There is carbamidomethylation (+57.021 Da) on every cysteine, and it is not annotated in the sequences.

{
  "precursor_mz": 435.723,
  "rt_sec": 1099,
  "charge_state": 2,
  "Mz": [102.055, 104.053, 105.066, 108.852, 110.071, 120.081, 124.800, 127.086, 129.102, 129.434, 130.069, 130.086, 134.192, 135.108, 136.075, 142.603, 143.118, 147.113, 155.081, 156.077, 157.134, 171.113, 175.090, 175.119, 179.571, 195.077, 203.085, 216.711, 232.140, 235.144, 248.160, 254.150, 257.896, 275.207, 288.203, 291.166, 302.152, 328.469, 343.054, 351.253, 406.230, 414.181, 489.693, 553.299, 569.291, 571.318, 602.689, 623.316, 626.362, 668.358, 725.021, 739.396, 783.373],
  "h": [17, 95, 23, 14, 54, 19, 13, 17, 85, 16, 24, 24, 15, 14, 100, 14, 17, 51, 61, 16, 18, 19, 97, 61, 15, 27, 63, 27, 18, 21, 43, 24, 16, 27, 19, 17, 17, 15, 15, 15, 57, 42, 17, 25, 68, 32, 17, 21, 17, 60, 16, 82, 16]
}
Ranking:
* MAVYSATK (confidence 99%)
Modified residues: none; Explained intensity: 51%; Bond coverage: 6 of 7; Protein's organism: Mycobacterium tuberculosis; Observed mass: 869.431 Da
Assigned peaks: M immonium (104.053); y1-H2O (129.102); y1-NH3 (130.086); Y immonium (136.075); internal AV-CO (143.118); y1 (147.113); internal AV (171.113); a2 (175.090); b2 (203.085); y2 (248.160); b3 (302.152); y4 (406.230); y5 (569.291); y6 (668.358); y7 (739.396)

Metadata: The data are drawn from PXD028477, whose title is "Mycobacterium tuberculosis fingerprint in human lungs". Species listed for the study: Homo sapiens and Mycobacterium tuberculosis H37Rv. Sample conditions: material: exhaled breath condensate; extract: total protein, trypsin digest. The digest was prepared with trypsin. Which instrument? Q Exactive HF-X.